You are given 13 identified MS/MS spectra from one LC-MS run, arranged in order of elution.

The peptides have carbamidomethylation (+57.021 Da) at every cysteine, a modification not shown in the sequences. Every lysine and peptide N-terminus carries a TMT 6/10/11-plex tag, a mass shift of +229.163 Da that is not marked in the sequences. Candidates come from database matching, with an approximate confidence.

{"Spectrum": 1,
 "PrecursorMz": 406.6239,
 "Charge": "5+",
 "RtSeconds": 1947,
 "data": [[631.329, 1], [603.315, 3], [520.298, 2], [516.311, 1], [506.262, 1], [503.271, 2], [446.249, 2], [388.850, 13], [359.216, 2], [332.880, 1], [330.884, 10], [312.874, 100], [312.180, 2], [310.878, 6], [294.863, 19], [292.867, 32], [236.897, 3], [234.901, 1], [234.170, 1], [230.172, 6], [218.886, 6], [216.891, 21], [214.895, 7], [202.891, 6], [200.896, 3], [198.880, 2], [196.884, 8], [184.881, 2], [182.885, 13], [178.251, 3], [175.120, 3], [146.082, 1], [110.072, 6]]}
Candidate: ESGQETHKAPGHHR [90%]
Peak assignments: y1 (175.120), y2 (312.180), y4 (506.262), y5 (603.315), y7(2+) (516.311), b1 (359.216), b2 (446.249), b3 (503.271), b4 (631.329), imm H (110.072), whole tag (230.172)

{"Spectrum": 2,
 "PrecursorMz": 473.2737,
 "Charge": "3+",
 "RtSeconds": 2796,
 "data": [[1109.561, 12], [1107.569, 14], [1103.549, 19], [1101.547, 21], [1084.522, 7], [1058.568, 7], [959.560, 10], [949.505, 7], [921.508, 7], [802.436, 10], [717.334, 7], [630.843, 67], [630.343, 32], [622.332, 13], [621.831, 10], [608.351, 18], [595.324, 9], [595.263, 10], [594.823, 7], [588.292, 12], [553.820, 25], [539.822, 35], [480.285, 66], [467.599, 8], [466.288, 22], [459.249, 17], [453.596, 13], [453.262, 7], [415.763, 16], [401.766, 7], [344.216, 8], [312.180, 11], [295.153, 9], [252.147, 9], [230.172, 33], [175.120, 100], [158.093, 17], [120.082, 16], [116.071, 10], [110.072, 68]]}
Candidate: NKEEFHR [99%]
Peak assignments: y1 (175.120), y2 (312.180), y3 (459.249), y4 (588.292), y5 (717.334), b1 (344.216), b3(2+) (415.763), b4 (959.560), b4(2+) (480.285), b5(2+) (553.820), y1-NH3 (158.093), y2-NH3 (295.153), precursor-NH3(3+) (467.599), imm H (110.072), imm F (120.082), whole tag (230.172)

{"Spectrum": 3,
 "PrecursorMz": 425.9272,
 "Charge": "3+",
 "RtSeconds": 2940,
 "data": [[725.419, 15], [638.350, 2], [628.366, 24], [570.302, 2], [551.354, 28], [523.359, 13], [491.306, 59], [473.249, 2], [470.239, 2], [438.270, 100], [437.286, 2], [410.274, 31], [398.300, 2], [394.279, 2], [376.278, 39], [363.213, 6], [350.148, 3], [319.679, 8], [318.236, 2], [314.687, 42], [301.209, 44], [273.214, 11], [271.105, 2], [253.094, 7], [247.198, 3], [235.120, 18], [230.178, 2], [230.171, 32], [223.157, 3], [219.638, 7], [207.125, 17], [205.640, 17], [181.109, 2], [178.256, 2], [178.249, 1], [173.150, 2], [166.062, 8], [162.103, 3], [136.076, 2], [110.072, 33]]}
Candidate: AHLPHDK [99%]
Peak assignments: y1 (376.278), y2 (491.306), y3 (628.366), y3(2+) (314.687), y4 (725.419), y4(2+) (363.213), b1 (301.209), b2 (438.270), b2(2+) (219.638), b3 (551.354), a1 (273.214), a2 (410.274), a3 (523.359), internal PH-CO (207.125), internal PH (235.120), internal HD (253.094), internal PHD (350.148), imm H (110.072), whole tag (230.171)

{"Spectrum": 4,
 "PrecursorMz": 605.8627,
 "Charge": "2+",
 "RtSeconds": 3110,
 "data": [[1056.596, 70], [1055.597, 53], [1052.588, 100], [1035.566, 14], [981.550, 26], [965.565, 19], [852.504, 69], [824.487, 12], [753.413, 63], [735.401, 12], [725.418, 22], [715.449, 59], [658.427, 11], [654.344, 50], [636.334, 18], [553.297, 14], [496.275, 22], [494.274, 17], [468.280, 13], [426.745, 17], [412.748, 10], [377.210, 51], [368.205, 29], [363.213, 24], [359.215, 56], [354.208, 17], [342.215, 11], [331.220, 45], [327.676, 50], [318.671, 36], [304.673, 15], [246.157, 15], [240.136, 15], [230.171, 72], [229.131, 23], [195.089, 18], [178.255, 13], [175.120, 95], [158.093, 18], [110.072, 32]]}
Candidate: EHGTVVIAR [99%]
Peak assignments: y1 (175.120), y2 (246.157), y6 (658.427), y7 (715.449), y8 (852.504), b1 (359.215), b2 (496.275), b3 (553.297), b4 (654.344), b4(2+) (327.676), b5 (753.413), b5(2+) (377.210), b6(2+) (426.745), b7 (965.565), y1-NH3 (158.093), y2-NH3 (229.131), y3-NH3 (342.215), b4-H2O (636.334), b4-H2O(2+) (318.671), b5-H2O (735.401), b5-H2O(2+) (368.205), a1 (331.220), a2 (468.280), a5 (725.418), internal HG (195.089), imm H (110.072), whole tag (230.171)

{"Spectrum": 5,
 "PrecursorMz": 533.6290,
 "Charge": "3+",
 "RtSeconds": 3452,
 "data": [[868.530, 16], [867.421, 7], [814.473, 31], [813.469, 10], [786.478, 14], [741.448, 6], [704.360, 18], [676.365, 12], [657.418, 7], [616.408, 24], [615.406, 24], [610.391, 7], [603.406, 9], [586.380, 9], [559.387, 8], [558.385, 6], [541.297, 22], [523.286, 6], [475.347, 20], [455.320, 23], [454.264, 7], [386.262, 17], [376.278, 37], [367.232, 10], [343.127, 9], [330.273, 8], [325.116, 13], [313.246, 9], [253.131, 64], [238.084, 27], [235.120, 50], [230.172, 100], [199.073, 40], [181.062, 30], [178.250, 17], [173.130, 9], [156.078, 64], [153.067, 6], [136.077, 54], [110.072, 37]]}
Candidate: HSSYYEQVK [99%]
Peak assignments: y1 (376.278), y2 (475.347), y3 (603.406), b1 (367.232), b2 (454.264), b3 (541.297), b4 (704.360), b5 (867.421), y3-NH3 (586.380), b3-H2O (523.286), a4 (676.365), imm H (110.072), imm Y (136.077), whole tag (230.172)

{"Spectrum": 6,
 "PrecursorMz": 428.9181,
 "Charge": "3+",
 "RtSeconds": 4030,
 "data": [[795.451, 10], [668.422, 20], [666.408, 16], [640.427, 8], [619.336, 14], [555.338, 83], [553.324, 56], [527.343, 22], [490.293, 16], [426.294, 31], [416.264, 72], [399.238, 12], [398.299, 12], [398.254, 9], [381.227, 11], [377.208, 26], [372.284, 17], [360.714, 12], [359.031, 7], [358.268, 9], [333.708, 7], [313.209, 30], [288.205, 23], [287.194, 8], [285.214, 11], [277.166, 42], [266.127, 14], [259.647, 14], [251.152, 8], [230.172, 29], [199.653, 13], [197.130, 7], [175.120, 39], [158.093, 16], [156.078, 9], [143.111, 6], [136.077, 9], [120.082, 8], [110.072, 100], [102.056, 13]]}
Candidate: M(ox)IELHQLR [99%]
Peak assignments: y1 (175.120), y2 (288.205), y3 (416.264), y4 (553.324), y4(2+) (277.166), y5 (666.408), y5(2+) (333.708), y6 (795.451), b1 (377.208), b2 (490.293), b3 (619.336), y1-NH3 (158.093), y3-H2O (398.254), y3-NH3 (399.238), b2-CH4SO (426.294), b3-CH4SO (555.338), b4-CH4SO (668.422), internal LH (251.152), internal HQ (266.127), imm E (102.056), imm H (110.072), whole tag (230.172)

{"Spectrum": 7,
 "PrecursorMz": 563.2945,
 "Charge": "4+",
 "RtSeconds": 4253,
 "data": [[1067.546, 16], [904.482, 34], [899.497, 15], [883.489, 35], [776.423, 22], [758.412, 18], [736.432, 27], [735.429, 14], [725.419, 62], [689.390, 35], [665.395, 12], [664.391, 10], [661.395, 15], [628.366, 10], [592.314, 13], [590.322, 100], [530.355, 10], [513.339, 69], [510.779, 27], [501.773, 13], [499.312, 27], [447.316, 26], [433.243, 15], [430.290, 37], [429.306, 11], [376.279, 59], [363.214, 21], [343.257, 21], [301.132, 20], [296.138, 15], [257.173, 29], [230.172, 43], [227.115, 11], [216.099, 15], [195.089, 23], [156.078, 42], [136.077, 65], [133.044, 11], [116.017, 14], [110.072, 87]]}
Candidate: ISCVSQYYHGTPDHK [99%]
Peak assignments: y1 (376.279), y2 (513.339), y2(2+) (257.173), y3 (628.366), y4 (725.419), y4(2+) (363.214), y6 (883.489), y7(2+) (510.779), y8(2+) (592.314), b1 (343.257), b2 (430.290), b3 (590.322), b4 (689.390), b5 (776.423), b6 (904.482), b7 (1067.546), y6-H2O(2+) (433.243), y7-H2O(2+) (501.773), b5-H2O (758.412), a4 (661.395), internal HG (195.089), internal SQ (216.099), internal HGT (296.138), internal YH (301.132), imm H (110.072), imm C(cam) (133.044), imm Y (136.077), whole tag (230.172)

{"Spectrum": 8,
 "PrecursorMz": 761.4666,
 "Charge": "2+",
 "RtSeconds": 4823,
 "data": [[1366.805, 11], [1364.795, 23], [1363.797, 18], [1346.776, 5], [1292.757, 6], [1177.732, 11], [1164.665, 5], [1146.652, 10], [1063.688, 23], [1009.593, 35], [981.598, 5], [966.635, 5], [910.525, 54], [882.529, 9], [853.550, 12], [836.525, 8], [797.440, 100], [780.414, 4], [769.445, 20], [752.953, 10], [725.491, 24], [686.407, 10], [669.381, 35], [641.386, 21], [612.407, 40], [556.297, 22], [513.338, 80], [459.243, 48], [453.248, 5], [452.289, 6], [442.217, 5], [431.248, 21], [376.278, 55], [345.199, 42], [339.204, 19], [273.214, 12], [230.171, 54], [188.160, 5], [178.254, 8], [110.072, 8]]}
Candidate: DNPLQIVHK [99%]
Peak assignments: y1 (376.278), y2 (513.338), y3 (612.407), y4 (725.491), y5 (853.550), y6 (966.635), y7 (1063.688), y8 (1177.732), b1 (345.199), b2 (459.243), b3 (556.297), b4 (669.381), b5 (797.440), b6 (910.525), b7 (1009.593), b8 (1146.652), y5-NH3 (836.525), b2-NH3 (442.217), b5-NH3 (780.414), a2 (431.248), a4 (641.386), a5 (769.445), a6 (882.529), a7 (981.598), precursor-NH3(2+) (752.953), internal PLQ (339.204), internal PLQI (452.289), internal NPLQ (453.248), imm H (110.072), whole tag (230.171)

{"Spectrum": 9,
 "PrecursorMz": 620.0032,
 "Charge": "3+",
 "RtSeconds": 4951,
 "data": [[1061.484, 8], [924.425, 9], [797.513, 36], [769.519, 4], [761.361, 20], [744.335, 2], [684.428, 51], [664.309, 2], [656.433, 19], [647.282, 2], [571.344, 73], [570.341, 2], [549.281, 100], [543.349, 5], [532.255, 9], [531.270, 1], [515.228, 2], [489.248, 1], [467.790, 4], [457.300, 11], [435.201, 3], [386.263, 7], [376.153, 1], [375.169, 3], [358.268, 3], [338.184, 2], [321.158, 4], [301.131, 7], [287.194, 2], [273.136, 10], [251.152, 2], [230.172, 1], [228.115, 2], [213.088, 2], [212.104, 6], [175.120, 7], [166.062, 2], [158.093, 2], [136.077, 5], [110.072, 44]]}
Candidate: GVANIIHYPDPNYR [99%]
Peak assignments: y1 (175.120), y2 (338.184), y4 (549.281), y5 (664.309), y6 (761.361), y7 (924.425), y8 (1061.484), b1 (287.194), b2 (386.263), b3 (457.300), b4 (571.344), b5 (684.428), b6 (797.513), b7(2+) (467.790), y1-NH3 (158.093), y2-NH3 (321.158), y3-NH3 (435.201), y4-H2O (531.270), y4-NH3 (532.255), y5-NH3 (647.282), y6-NH3 (744.335), a2 (358.268), a4 (543.349), a5 (656.433), a6 (769.519), internal PN (212.104), internal PD (213.088), internal IH (251.152), internal HY-CO (273.136), internal HY (301.131), internal PNY (375.169), internal YPD (376.153), imm H (110.072), imm Y (136.077), whole tag (230.172)

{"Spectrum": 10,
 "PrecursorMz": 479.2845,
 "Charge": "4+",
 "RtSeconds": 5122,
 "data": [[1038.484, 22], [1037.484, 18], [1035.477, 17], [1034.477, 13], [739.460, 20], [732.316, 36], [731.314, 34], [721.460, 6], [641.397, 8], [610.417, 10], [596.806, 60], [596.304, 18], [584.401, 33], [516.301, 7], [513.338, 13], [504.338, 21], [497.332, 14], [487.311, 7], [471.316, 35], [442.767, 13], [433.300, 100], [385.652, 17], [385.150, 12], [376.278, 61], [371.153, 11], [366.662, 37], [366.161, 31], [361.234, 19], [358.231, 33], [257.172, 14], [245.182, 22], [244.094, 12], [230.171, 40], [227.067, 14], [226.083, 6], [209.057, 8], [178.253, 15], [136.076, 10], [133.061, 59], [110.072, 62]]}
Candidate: QIIHYFIEHQK [99%]
Peak assignments: y1 (376.278), y2 (504.338), y3 (641.397), b1 (358.231), b2 (471.316), b3 (584.401), b4 (721.460), b4(2+) (361.234), b5(2+) (442.767), b6(2+) (516.301), y2-NH3 (487.311), imm H (110.072), imm Y (136.076), whole tag (230.171)

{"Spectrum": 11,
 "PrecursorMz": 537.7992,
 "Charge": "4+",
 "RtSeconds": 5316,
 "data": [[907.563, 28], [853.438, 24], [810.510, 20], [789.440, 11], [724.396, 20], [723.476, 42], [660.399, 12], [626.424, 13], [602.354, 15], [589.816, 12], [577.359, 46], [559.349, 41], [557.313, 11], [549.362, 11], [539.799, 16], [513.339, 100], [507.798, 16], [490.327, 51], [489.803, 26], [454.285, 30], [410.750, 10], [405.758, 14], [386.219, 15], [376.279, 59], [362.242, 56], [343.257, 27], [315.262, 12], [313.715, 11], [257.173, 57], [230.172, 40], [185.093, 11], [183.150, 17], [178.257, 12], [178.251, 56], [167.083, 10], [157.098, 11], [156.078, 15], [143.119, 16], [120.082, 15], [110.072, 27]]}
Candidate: IFSM(ox)EM(ox)GIAPSPIHK [99%]
Peak assignments: y1 (376.279), y2 (513.339), y2(2+) (257.173), y3 (626.424), y3(2+) (313.715), y4 (723.476), y4(2+) (362.242), y5 (810.510), y5(2+) (405.758), y6 (907.563), y6(2+) (454.285), y7(2+) (489.803), b1 (343.257), b2 (490.327), b3 (577.359), b4 (724.396), b5 (853.438), b3-H2O (559.349), b4-CH4SO (660.399), b5-CH4SO (789.440), a1 (315.262), a3 (549.362), internal PS-CO (157.098), internal PS-H2O (167.083), internal PS (185.093), imm H (110.072), imm F (120.082), whole tag (230.172)

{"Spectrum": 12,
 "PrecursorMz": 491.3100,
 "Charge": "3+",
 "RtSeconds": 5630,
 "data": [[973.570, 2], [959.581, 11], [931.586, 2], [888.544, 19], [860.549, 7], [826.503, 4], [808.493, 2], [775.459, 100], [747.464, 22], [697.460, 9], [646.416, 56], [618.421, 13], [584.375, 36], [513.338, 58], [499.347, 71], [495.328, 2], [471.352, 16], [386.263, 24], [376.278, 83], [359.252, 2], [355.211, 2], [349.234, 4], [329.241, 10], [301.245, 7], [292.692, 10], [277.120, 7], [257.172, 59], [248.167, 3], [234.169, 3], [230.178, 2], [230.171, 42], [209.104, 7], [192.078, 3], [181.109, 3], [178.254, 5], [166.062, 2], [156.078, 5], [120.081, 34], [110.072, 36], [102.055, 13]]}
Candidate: VGLFELAHK [99%]
Peak assignments: y1 (376.278), y2 (513.338), y2(2+) (257.172), y3 (584.375), y3(2+) (292.692), y4 (697.460), y4(2+) (349.234), y5 (826.503), y6 (973.570), b1 (329.241), b2 (386.263), b3 (499.347), b4 (646.416), b5 (775.459), b6 (888.544), b7 (959.581), y1-NH3 (359.252), y2-H2O (495.328), y5-H2O (808.493), a1 (301.245), a3 (471.352), a4 (618.421), a5 (747.464), a6 (860.549), a7 (931.586), internal AH-CO (181.109), internal AH (209.104), internal FE (277.120), imm E (102.055), imm H (110.072), imm F (120.081), whole tag (230.171)

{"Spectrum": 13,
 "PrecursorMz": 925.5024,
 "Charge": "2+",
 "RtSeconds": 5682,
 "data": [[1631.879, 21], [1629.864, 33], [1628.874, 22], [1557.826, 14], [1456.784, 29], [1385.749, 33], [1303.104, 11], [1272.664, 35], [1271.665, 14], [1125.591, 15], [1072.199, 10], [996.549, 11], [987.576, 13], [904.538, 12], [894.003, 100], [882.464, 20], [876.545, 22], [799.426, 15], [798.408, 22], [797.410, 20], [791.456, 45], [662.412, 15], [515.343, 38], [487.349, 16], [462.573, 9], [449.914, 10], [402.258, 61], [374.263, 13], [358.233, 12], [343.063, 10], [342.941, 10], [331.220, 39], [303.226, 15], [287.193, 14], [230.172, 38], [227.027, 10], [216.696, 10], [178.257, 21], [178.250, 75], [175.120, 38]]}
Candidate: TAIFEIM(ox)PIYGGHR [99%]
Peak assignments: y1 (175.120), y7 (799.426), b1 (331.220), b2 (402.258), b3 (515.343), b4 (662.412), b5 (791.456), b6 (904.538), y8-CH4SO (882.464), y11-CH4SO (1271.665), b7-CH4SO (987.576), a1 (303.226), a2 (374.263), a3 (487.349), a6 (876.545), whole tag (230.172)

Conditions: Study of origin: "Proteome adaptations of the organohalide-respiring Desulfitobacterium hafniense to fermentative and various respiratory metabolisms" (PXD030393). The biological source of the sample is Desulfitobacterium hafniense DCB-2. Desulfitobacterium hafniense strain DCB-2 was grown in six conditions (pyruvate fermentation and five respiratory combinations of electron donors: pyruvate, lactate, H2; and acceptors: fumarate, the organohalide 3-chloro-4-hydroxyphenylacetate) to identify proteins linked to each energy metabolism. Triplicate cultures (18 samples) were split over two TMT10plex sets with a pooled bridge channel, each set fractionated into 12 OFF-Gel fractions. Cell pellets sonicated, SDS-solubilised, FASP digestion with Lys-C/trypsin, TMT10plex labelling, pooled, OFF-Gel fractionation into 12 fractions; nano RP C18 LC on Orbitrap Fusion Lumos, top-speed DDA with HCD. Recorded for this sample: strain: DCB-2; material: cells; extract: OFF-Gel peptide fraction; fraction: 10. Enzymatic digestion was performed using trypsin. Fragmentation was carried out by HCD, with Orbitrap Fusion Lumos as the instrument.